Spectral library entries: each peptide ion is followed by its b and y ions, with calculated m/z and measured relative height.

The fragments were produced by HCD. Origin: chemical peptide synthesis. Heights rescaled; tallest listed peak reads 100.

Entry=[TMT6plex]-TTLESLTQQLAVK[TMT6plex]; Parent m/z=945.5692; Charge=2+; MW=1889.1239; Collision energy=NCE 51
|mz|abundance|label|
|---|---|---|
|331.218|84|b1|
|376.276|45|y1|
|432.266|100|b2|
|475.344|17|y2|
|545.350|54|b3|
|546.381|13|y3|
|659.465|3|y4|
|673.398|4|y10^2|
|674.392|94|b4|
|761.424|57|b5|
|874.508|10|b6|
|975.556|5|b7|
|1103.615|2|b8|

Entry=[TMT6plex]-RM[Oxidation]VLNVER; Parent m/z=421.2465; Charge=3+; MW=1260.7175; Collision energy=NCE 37
|mz|abundance|label|
|---|---|---|
|175.119|100|y1|
|193.639|38|b1^2|
|202.119|1|y3^2|
|259.140|3|y4^2|
|267.157|4|b2^2|
|304.162|18|y2|
|316.691|2|b3^2|
|373.233|2|b4^2|
|403.230|29|y3|
|430.255|17|b5^2|
|479.789|2|b6^2|
|517.273|84|y4|
|544.310|1|b7^2|
|630.357|34|y5|
|632.375|1|b3|
|729.425|18|y6|
|859.502|2|b5|

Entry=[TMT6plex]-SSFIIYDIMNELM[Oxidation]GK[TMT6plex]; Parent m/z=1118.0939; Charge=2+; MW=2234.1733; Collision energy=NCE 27
|mz|abundance|label|
|---|---|---|
|433.297|25|y2|
|551.303|50|b3|
|664.387|100|b4|
|777.471|100|b5|
|940.534|25|b6|
|1055.561|75|b7|
|1067.543|25|y7|
|1168.645|25|b8|
|1180.627|25|y8|
|1458.717|50|y10|

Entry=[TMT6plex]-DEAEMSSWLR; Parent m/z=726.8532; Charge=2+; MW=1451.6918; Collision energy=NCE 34
|mz|abundance|label|
|---|---|---|
|175.119|100|y1|
|288.203|11|y2|
|345.197|53|b1|
|474.240|30|b2|
|545.277|18|b3|
|561.314|5|y4|
|674.319|50|b4|
|779.387|31|y6|
|805.360|20|b5|
|892.392|20|b6|
|908.429|10|y7|
|979.424|57|b7|
|1108.509|25|y9|
|1165.503|13|b8|
|1278.587|13|b9|

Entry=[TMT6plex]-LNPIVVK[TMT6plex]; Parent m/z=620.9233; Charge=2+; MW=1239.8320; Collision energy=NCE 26
|mz|abundance|label|
|---|---|---|
|343.254|76|b1|
|376.276|27|y1|
|449.800|8|y6^2|
|457.297|94|b2|
|475.344|28|y2|
|554.350|3|b3|
|574.413|22|y3|
|667.434|12|b4|
|687.497|5|y4|
|766.502|24|b5|
|784.549|100|y5|
|865.571|20|b6|
|898.592|67|y6|

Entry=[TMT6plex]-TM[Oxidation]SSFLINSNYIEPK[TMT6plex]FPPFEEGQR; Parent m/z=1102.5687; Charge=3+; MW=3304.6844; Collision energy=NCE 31
|mz|abundance|label|
|---|---|---|
|175.119|10|y1|
|331.218|6|b1|
|360.199|16|y3|
|478.253|2|b2|
|489.242|14|y4|
|565.285|2|b3|
|618.284|2|y5|
|652.317|2|b4|
|732.396|1|y10^2|
|765.353|2|y6|
|780.922|100|y11^2|
|799.386|9|b5|
|845.444|19|y12^2|
|862.405|6|y7|
|901.986|9|y13^2|
|912.470|15|b6|
|959.458|52|y8|
|983.517|6|y14^2|
|1025.554|19|b7|
|1100.590|12|b15^2|
|1106.526|12|y9|
|1139.597|7|b8|
|1141.076|10|y17^2|
|1174.124|27|b16^2|
|1197.618|6|y18^2|
|1222.650|2|b17^2|
|1226.629|4|b9|
|1254.160|2|y19^2|
|1327.694|2|y20^2|
|1340.672|5|b10|
|1371.210|2|y21^2|
|1409.232|2|b20^2|
|1414.726|2|y22^2|
|1473.754|2|b21^2|
|1503.735|5|b11|
|1560.837|25|y11|
|1566.294|4|b23^2|
|1616.819|4|b12|
|1689.880|9|y12|
|1745.862|10|b13|